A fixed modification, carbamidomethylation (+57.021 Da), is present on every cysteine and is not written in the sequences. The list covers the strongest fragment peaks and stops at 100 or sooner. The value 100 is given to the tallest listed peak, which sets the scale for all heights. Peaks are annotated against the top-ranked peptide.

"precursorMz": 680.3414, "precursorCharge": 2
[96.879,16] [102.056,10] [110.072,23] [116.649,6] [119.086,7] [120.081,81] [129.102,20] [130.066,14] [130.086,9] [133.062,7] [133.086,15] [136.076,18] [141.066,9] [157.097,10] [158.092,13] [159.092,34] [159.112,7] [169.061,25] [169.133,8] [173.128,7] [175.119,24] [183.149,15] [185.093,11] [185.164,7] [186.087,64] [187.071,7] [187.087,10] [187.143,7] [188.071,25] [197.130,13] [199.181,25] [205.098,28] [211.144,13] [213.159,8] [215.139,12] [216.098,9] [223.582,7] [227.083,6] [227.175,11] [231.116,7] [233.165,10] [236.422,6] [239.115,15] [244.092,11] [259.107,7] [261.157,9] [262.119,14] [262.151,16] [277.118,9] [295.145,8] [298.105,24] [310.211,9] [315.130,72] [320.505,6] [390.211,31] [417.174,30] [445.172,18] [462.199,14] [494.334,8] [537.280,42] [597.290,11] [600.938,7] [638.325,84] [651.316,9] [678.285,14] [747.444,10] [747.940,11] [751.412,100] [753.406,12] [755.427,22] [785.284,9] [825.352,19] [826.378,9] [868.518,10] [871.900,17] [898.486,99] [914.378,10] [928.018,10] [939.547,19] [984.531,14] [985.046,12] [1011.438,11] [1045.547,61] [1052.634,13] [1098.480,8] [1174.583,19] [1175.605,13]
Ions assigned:
175.119	y1 +R
262.151	y2 +S
390.211	y4 +GA
537.280	y5 +F
638.325	y6 +T
751.412	y7 +L
898.486	y8 +F
1045.547	y9 +F
1174.583	y10 +E
186.087	b2 +AN
315.130	b3 +E
462.199	b4 +F
169.061	b2-NH3
298.105	b3-NH3
445.172	b4-NH3
158.092	a2
187.143	internal LT-CO
197.130	internal LT-H2O
205.098	internal FG
215.139	internal LT
216.098	internal GAS
244.092	internal NE
259.107	internal EF-H2O
277.118	internal EF
295.145	internal FF
102.056	imm(E)
120.081	imm(F)
Rank 1: ANEFFLTFGASR (99%)
Modifications: none
Mass error: +4.7 ppm
From protein: Nucleolar pre-ribosomal-associated protein 1 (URB1, P34241)
Precursor neutral mass: 1358.668 Da
Order not fixed by the main ion series: A1-N2, G9-A10

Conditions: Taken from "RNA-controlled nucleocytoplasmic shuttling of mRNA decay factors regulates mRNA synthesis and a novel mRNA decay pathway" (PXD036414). Organism: Saccharomyces cerevisiae. The study asks how nucleocytoplasmic shuttling of the yeast mRNA decay factor Xrn1, imported by the karyopherin Kap120 through two nuclear localization sequences, controls mRNA synthesis and decay. Proteomics runs profile the interactome of FLAG-tagged Xrn1 purified from yeast. Conditions of this sample: treatment: anti-FLAG pull-down (bait Xrn1-FLAG); extract: SDS-PAGE in-gel tryptic digest. The enzyme used for digestion was trypsin. Instrument used: Q Exactive. Fragmentation used: HCD.